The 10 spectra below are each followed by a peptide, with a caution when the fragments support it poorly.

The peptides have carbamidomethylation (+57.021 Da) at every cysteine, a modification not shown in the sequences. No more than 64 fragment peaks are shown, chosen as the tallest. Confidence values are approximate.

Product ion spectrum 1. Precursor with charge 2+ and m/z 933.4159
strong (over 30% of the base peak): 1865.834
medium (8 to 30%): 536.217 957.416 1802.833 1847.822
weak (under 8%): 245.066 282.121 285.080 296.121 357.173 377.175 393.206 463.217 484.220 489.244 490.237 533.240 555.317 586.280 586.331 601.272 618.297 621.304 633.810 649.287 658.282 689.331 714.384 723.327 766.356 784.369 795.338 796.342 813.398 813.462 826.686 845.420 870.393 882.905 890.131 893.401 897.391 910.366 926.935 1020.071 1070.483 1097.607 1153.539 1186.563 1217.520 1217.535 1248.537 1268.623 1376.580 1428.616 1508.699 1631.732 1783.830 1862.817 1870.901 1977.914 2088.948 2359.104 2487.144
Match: AYWDIM[Oxidation]ISN[Deamidated]HQNSNR
Estimated confidence: 0.95
Identified fragments: 490.237 y(4); 536.217 b(4); 601.272 y(5)-NH3; 618.297 y(5); 621.304 a(5); 649.287 b(5); 723.327 y(12)++; 796.342 b(6); 845.420 b(7)-CH4SO; 870.393 y(7); 957.416 y(8); 1070.483 y(9); 1153.539 y(10)-CH4SO; 1217.535 y(10); 1248.537 b(10); 1376.580 b(11); 1428.616 y(12)-NH3; 1631.732 y(13); 1865.834 p

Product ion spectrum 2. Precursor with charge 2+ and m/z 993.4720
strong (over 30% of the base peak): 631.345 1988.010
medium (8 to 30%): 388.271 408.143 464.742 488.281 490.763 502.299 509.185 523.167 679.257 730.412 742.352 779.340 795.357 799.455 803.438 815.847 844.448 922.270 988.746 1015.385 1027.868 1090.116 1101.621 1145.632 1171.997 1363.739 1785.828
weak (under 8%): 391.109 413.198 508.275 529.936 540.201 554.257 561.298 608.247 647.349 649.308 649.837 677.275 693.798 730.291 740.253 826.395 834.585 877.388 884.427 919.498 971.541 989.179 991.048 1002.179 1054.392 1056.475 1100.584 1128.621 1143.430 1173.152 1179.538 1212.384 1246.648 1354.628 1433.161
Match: VTYDEDYEQLVEDIVR
Estimated confidence: 0.99
Identified fragments: 502.299 y(4); 608.247 b(5); 631.345 y(5); 730.412 y(6); 971.541 y(8); 1015.385 b(8); 1100.584 y(9); 1143.430 b(9); 1246.648 y(10)-NH3; 1785.828 y(14)

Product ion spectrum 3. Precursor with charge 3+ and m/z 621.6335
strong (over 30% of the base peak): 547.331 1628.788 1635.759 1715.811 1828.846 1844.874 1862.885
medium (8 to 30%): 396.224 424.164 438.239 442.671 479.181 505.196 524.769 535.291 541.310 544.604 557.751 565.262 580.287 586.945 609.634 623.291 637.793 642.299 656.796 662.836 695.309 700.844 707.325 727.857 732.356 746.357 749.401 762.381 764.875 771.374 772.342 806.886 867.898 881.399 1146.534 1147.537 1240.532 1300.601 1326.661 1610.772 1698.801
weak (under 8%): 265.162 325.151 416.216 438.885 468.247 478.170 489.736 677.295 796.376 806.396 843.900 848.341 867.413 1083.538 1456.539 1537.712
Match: FSSQIHN[Deamidated]NGQSDFRPK
Estimated confidence: 0.15
Competing matches: FSSQIHNN[Deamidated]GQSDFRPK, probability 0.15; FSSQIHNNGQ[Deamidated]SDFRPK, probability 0.05
Same sequence; the site is what is uncertain.
Identified fragments, assuming the first: 416.216 internal SSQI; 524.769 y(9)++; 547.331 y(4); 557.751 b(10)++; 642.299 y(11)-NH3++; 732.356 y(6)-NH3; 749.401 y(6); 762.381 y(13)-H2O++; 771.374 y(13)++; 1146.534 y(10)-NH3; 1300.601 y(11); 1610.772 y(14)-H2O; 1628.788 y(14); 1698.801 y(15)-NH3; 1715.811 y(15); 1862.885 p

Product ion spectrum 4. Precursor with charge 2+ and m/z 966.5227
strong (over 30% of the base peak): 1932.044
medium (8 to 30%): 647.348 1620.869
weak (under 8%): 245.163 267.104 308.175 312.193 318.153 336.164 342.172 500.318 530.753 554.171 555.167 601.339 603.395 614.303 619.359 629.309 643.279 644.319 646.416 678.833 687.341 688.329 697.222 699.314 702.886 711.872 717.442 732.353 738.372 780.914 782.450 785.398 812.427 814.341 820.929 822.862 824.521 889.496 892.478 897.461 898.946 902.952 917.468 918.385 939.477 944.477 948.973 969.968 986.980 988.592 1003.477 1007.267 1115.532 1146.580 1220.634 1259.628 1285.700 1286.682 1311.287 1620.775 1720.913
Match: [Delta:H(2)C(2)]-VSVPTHPEAVGDASLTVVK
Estimated confidence: 0.40
Identified fragments: 312.193 b(3); 318.153 internal PTH-H2O; 336.164 internal PTH; 619.359 a(6); 646.416 y(6); 647.348 b(6); 687.341 b(14)++; 702.886 y(14)-H2O++; 711.872 y(14)++; 717.442 y(7); 785.398 b(16)-H2O++; 889.496 y(9); 944.477 b(9); 1285.700 y(13); 1620.869 y(16); 1932.044 p

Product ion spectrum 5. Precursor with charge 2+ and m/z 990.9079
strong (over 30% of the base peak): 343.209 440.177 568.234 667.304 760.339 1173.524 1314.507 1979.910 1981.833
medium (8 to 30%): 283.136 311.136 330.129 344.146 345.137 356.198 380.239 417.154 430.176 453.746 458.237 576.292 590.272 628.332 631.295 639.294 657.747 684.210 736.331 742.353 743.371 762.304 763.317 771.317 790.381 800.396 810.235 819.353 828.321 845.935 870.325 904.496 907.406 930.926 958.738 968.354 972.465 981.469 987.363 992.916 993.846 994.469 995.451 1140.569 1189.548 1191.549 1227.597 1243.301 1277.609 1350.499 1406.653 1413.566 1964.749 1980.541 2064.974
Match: N[Ammonia-loss]NVEQVCCSFECQPAR
Estimated confidence: 0.35
Competing matches: NN[Ammonia-loss]VEQVCCSFECQPAR, probability 0.35
Same sequence; the site is what is uncertain.
Identified fragments, assuming the first: 283.136 a(3); 311.136 b(3); 343.209 y(3); 440.177 b(4); 568.234 b(5); 631.295 y(5); 657.747 y(10)++; 667.304 b(6); 760.339 y(6); 762.304 y(12)-H2O++; 771.317 y(12)++; 907.406 y(7); 987.363 b(8); 1314.507 y(10); 1350.499 b(11); 1413.566 y(11)

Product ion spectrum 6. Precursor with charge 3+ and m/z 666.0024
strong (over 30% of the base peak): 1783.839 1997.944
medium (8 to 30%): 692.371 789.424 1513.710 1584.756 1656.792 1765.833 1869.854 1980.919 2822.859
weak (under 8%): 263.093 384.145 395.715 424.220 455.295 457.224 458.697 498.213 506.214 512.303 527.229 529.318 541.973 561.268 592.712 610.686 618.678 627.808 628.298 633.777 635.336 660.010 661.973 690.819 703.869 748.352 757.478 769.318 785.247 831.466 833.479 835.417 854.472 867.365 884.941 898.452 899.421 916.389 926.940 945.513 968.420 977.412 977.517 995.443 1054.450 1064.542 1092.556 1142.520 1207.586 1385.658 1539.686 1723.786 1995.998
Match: LVQAAQMLQSDPYSVPAR, carrying a sodium ion in place of a proton (+21.982 Da) at an undetermined site
Estimated confidence: 0.40
Identified fragments: 529.318 y(5); 627.808 y(11)++; 660.010 p-H2O+++; 692.371 y(6); 748.352 y(13)-H2O++; 789.424 y(7); 995.443 y(9)-H2O; 1207.586 b(11); 1385.658 y(12); 1513.710 y(13); 1584.756 y(14); 1765.833 y(16)-H2O; 1783.839 y(16); 1995.998 p

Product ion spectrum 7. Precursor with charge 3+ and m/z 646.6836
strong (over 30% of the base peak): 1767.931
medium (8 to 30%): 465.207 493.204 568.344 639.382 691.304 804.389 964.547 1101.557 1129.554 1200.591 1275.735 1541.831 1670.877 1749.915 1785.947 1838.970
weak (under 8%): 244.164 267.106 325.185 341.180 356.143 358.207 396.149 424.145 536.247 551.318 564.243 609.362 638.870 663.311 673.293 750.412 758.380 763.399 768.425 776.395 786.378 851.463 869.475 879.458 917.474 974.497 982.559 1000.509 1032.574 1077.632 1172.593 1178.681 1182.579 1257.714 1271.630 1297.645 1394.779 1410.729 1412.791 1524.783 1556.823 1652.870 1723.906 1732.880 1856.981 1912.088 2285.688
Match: no reliable match

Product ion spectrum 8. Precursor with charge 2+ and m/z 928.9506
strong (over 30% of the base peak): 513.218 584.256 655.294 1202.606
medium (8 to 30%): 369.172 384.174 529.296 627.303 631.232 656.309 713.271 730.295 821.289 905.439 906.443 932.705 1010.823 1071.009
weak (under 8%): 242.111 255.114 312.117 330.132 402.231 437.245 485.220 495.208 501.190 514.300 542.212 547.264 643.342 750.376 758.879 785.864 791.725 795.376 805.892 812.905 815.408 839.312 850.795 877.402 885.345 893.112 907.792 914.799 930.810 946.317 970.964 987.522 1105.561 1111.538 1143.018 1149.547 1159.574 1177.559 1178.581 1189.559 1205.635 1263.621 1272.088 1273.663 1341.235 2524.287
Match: [Delta:H(2)C(2)]-VEEEAAPSIFDEPLER
Estimated confidence: 0.90
Identified fragments: 312.117 internal EEA-H2O; 330.132 internal EEA; 384.174 b(3); 495.208 b(4)-H2O; 513.218 b(4); 514.300 y(4); 584.256 b(5); 627.303 a(6); 643.342 y(5); 655.294 b(6); 905.439 y(7); 906.443 y(7) 13C; 1105.561 y(9); 1202.606 y(10)

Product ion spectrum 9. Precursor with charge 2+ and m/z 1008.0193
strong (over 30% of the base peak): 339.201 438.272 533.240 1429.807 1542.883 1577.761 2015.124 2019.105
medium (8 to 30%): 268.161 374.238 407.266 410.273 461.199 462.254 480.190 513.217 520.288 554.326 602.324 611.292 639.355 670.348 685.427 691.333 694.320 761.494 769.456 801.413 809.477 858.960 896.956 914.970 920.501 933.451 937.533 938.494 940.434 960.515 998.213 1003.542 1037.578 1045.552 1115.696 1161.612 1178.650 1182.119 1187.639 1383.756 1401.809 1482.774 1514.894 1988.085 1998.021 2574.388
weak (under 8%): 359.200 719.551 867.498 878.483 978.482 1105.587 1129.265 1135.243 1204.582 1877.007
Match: [Delta:H(2)C(2)]-AIGAVPLIQGEYMIPCEK
Estimated confidence: 0.40
Identified fragments: 268.161 b(3); 339.201 b(4); 410.273 a(5); 438.272 b(5); 533.240 y(4); 761.494 b(8); 940.434 y(7); 1482.774 b(14); 1577.761 y(13)

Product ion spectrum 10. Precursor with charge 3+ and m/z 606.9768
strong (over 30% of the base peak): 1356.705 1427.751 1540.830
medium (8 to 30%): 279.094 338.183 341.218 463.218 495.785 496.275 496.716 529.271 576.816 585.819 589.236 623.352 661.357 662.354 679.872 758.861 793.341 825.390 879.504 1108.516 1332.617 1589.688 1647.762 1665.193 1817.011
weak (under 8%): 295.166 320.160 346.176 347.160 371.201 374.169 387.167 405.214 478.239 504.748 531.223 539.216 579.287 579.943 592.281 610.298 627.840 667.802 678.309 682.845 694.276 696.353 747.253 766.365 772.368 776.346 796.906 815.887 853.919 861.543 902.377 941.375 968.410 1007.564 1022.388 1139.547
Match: N[Deamidated]YLAWYQQKPGQPPK
Estimated confidence: 0.95
Identified fragments: 279.094 b(2); 341.218 y(3); 374.169 b(3)-H2O; 463.218 b(4); 585.819 y(10)++; 623.352 y(6); 879.504 y(8); 1007.564 y(9); 1356.705 y(11); 1427.751 y(12); 1540.830 y(13)

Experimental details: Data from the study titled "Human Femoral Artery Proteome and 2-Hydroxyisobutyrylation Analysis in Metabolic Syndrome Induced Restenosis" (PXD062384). Origin (species): Homo sapiens. Protein digestion was performed with trypsin. These spectra were measured on timsTOF Pro. These are deconvoluted peaks, so an ion of higher charge, the precursor included, can appear at its 1+ m/z.